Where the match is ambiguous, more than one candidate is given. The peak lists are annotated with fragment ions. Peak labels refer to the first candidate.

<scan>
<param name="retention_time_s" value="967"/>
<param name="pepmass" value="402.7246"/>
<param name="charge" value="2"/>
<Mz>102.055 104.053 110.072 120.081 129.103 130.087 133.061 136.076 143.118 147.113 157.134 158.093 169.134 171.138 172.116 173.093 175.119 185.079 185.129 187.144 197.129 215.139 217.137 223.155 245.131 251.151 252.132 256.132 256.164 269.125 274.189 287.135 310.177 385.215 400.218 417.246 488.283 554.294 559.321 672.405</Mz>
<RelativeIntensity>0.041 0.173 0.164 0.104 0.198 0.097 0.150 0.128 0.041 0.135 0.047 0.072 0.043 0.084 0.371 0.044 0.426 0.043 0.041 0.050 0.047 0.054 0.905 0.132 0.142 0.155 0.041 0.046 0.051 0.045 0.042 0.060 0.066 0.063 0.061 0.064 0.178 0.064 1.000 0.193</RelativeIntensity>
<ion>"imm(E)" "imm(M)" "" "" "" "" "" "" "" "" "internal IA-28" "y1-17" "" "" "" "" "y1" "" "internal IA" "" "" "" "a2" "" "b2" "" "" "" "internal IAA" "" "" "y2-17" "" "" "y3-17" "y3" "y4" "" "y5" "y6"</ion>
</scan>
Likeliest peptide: MIAALER selected as M+1 (0.85)
PTMs: none | Formula: C34H62N10O10S | Theoretical neutral mass: 802.4371 Da | Precursor neutral mass: 803.435 Da (M+1 peak) | Order not fixed by the main ion series: L5-E6

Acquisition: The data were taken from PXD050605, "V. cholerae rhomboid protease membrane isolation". Sample origin: Vibrio cholerae O1 biovar El Tor str. N16961. Experimental condition: strain: N16961; material: membrane fraction; fraction: gel band 10. Digestion was done with trypsin. Acquisition instrument: Orbitrap Fusion Lumos.